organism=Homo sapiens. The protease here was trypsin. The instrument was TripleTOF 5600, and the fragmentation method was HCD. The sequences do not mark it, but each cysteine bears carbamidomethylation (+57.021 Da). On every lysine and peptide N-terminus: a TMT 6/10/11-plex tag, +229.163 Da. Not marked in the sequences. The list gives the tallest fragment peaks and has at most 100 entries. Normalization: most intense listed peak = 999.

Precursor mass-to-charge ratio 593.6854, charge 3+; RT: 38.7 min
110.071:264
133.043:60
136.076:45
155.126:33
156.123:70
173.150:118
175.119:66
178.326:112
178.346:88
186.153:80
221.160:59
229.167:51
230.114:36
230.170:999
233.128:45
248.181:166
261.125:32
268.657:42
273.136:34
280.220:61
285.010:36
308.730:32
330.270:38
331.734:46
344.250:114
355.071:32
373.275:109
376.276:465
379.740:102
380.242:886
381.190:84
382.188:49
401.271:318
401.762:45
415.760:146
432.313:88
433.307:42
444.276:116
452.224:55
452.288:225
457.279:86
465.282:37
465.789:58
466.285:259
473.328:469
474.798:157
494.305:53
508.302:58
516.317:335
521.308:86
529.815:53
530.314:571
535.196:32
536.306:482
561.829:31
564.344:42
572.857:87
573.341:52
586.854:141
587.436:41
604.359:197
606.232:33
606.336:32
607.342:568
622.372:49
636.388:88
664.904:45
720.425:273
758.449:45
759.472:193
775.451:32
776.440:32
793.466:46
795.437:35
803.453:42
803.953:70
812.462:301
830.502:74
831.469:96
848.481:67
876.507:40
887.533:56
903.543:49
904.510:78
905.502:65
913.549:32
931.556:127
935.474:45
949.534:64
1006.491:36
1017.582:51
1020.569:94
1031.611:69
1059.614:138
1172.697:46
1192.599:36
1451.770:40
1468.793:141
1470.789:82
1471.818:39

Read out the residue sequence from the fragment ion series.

From precursor m/z 593.6854 and charge 3+, the neutral mass comes to 1778.034 Da.

y-ion series, C-terminus onward, starting at 19.018 (water plus a proton):
y1 376.276: +357.258 = K(+229.16)
y2 536.306: +160.030 = C(+57.02)
y3 607.342: +71.036 = A
y4 720.425: +113.083 = L/I
y5 848.481: +128.056 = Q
y6 949.534: +101.053 = T
y7 1020.569: +71.035 = A
y9 1192.599: +172.030 = a gap consistent with D + G
From the last y ion up to MH+: 586.44 = K(+229.16) with the terminal +229.16

From a start of one proton (1.007), the b ions read from the N-terminal end:
b1 587.436: +586.429 = K(+229.16) with the terminal +229.16
b3 759.472: +172.036 = a gap consistent with D + G
b4 830.502: +71.030 = A
b5 931.556: +101.054 = T
b6 1059.614: +128.058 = Q
b7 1172.697: +113.083 = L/I
Step from the last b ion to MH+ less water: 588.33 = a gap that this step does not resolve

From these steps alone: K[172.036 Da]ATQLACK. L stands for leucine or isoleucine, which have the same mass.

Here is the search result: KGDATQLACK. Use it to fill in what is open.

172.036: GD, 172.048 by calculation
Calculated mass 1778.033 Da; observed 1778.034 Da.

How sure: confident
Marked peaks: 133.04 [imm. C(cam)]; 230.11 [internal TQ]; 230.17 [intact tag]; 268.66 [y2^2]; 376.28 [y1]; 380.24 [b3^2]; 415.76 [b4^2]; 457.28 [b5-H2O^2]; 466.29 [b5^2]; 521.31 [b6-H2O^2]; 530.31 [b6^2]; 536.31 [y2]; 586.85 [b7^2]; 587.44 [b1]; 607.34 [y3]; 622.37 [b8^2]; 720.43 [y4]; 759.47 [b3]; 830.50 [b4]; 831.47 [y5-NH3]; 848.48 [y5]; 913.55 [b5-H2O]; 931.56 [b5]; 949.53 [y6]; 1020.57 [y7]; 1059.61 [b6]; 1172.70 [b7]; 1192.60 [y9]